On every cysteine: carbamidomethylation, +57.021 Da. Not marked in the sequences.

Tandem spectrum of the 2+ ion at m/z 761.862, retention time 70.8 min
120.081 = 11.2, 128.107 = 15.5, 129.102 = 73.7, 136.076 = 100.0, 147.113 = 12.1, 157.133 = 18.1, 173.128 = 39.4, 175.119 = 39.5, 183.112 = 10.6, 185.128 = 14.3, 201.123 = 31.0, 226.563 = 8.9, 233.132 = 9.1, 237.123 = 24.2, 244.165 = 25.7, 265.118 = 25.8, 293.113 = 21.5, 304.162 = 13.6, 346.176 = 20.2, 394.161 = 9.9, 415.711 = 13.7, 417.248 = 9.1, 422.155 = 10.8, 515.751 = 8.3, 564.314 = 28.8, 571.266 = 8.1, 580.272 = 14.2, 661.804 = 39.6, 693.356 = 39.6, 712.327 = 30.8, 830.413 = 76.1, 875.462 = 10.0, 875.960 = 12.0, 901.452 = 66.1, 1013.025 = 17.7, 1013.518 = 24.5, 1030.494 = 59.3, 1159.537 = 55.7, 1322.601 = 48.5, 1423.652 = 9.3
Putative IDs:
1. VTYEEAHEFIER (0.99)
PTMs: none | Molecular formula: C68H99N17O23 | Calculated mass: 1521.7100 Da | Intensity explained: 78% | Bond coverage: 11 of 11 | Protein: Hydrogenase, Fe-only (Ferpe_0862, H9UBT3) | Precursor neutral mass: 1521.709 Da
Assignments: 120.081 [imm(F)]; 136.076 [imm(Y)]; 173.128 [a2]; 175.119 [y1]; 183.112 [b2-H2O]; 201.123 [b2]; 237.123 [int. TY-CO]; 265.118 [int. TY]; 293.113 [int. YE]; 304.162 [y2]; 346.176 [b3-H2O]; 394.161 [int. TYE]; 415.711 [y6²⁺]; 417.248 [y3]; 422.155 [int. YEE]; 515.751 [y8²⁺]; 564.314 [y4]; 571.266 [y9-H2O²⁺]; 580.272 [y9²⁺]; 661.804 [y10²⁺]; 693.356 [y5]; 712.327 [y11²⁺]; 830.413 [y6]; 901.452 [y7]; 1030.494 [y8]; 1159.537 [y9]; 1322.601 [y10]; 1423.652 [y11]

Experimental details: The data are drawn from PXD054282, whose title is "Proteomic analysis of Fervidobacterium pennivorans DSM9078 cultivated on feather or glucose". Source species: Fervidobacterium pennivorans DSM 9078. The sample: strain: DSM 9078; genome: CP003260. Protein digestion was performed with trypsin. Tandem mass spectra were obtained on Orbitrap Exploris 480.